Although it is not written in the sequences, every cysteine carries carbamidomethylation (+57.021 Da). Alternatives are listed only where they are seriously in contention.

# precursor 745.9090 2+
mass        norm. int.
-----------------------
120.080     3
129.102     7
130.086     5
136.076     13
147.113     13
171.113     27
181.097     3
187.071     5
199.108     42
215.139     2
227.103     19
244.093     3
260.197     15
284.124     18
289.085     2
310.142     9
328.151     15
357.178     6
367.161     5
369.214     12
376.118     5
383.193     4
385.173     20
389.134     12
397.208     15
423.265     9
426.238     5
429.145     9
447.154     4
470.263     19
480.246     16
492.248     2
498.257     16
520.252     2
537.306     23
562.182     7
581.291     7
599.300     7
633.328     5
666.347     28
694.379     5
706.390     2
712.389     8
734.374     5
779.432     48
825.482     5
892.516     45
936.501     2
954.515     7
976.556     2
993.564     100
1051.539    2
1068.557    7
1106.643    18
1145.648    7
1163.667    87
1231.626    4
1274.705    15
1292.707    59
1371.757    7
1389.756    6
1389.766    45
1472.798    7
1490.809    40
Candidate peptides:
#1 TPEGLTLLENYLK: 0.99
Mass error: +0.4 ppm
Backbone bonds with an ion: 12 of 12
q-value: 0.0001
Precursor neutral mass: 1489.803 Da
Order taken from the database: none
Peak labels: 147.113: y1; 260.197: y2; 423.265: y3; 537.306: y4; 666.347: y5; 779.432: y6; 892.516: y7; 993.564: y8; 1106.643: y9; 1163.667: y10; 1292.707: y11; 1389.766: y12; 199.108: b2; 328.151: b3; 385.173: b4; 498.257: b5; 599.300: b6; 712.389: b7; 954.515: b9; 1068.557: b10; 1231.626: b11; 129.102: y1-H2O; 130.086: y1-NH3; 1274.705: y11-H2O; 1371.757: y12-H2O; 181.097: b2-H2O; 310.142: b3-H2O; 367.161: b4-H2O; 480.246: b5-H2O; 581.291: b6-H2O; 694.379: b7-H2O; 936.501: b9-H2O; 1051.539: b10-NH3; 171.113: a2; 357.178: a4; 470.263: a5; 1490.809: parent; 187.071: internal EG; 215.139: internal LT; 227.103: internal PE; 244.093: internal EN; 284.124: internal PEG; 397.208: internal PEGL; 136.076: imm(Y)

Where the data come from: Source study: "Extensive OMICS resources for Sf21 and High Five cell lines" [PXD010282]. Organisms in this study: Spodoptera frugiperda and Trichoplusia ni. The sample: strain: High Five; material: cells; extract: tryptic peptides, high pH reversed-phase prefractionated; method: MaxQuant Andromeda peak list, HCD FTMS. Proteins were cut into peptides with trypsin. Processing: isotope clusters collapsed and converted to charge 1; other peaks left as measured.